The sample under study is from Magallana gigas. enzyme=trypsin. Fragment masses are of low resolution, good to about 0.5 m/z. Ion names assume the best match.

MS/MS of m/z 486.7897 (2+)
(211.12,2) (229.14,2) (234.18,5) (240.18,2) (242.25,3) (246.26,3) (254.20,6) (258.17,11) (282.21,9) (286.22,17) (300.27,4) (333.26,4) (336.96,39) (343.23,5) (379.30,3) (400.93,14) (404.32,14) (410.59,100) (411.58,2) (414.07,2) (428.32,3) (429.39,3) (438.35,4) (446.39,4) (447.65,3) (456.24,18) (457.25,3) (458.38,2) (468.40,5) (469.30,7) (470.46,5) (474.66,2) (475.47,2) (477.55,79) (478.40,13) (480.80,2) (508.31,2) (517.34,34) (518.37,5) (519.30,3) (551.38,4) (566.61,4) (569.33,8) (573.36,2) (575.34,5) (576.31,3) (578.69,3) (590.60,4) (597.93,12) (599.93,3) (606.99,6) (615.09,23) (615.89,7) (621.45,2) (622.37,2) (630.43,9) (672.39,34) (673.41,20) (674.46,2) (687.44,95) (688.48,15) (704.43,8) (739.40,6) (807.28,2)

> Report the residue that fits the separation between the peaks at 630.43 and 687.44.
The gap amounts to 57.01; the matching residue is glycine (G) at residue mass 57.02.

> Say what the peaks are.
* 234.18 = y2 +SK
* 404.32 = y4 +GL
* 517.34 = y5 +I
* 630.43 = y6 +I
* 687.44 = y7 +G
* 400.93 = y8^2 +I
* 286.22 = b3 +DGI
* 343.23 = b4 +G
* 456.24 = b5 +I
* 569.33 = b6 +I
* 739.40 = b8 +GL
* 551.38 = b6-H2O
* 258.17 = a3
* 477.55 = precursor-H2O^2
* 457.25 = b5 iso1
* 518.37 = y5 iso1
* 688.48 = y7 iso1

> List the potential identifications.
1. DGIGIIGLSK, probability 99%

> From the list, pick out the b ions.
b3, b4, b5, b6 and b8.

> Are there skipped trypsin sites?
No.

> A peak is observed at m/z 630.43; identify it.
Identity of m/z 630.43: y6 - the last 6 residues (IIGLSK), charge 1+.

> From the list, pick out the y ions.
y2, y4, y5, y6, y7 and y8.